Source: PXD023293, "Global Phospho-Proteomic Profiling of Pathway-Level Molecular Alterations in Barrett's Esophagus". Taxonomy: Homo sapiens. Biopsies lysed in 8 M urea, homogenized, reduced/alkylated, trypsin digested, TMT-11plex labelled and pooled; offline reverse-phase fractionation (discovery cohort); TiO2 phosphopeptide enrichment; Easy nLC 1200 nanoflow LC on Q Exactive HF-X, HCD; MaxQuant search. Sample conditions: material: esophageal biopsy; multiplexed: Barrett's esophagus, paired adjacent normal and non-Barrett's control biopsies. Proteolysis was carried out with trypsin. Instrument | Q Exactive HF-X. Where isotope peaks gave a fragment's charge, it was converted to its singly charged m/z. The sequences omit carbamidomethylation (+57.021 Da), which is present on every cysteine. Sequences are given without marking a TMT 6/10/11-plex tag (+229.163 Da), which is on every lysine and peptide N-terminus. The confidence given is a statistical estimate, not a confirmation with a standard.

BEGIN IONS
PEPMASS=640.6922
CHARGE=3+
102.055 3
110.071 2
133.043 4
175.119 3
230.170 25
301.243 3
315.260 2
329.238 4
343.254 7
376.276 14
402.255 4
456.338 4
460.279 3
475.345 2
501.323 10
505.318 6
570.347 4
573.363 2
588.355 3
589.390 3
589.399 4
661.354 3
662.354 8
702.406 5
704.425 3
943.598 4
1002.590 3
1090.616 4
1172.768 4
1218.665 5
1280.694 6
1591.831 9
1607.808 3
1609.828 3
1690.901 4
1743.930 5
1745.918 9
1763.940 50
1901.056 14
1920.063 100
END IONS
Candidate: VMLESEREQNVK 0.90
Modifications: only the fixed ones
Elemental formula: C76[13C]8H144N20[15N]2O26S
Calculated monoisotopic mass: 1919.0552 Da
Error: -0.2 ppm
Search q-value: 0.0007
Measured neutral mass: 1919.055 Da
Fragment assignments: 1920.063 p; 230.170 cleaved tag; 376.276 y1; 1591.831 y11; 702.406 b4; 1218.665 y8; 329.238 b1; 301.243 a1; 1002.590 y6; 589.390 y3; 460.279 b2; 102.055 immonium E; 573.363 b3; 475.345 y2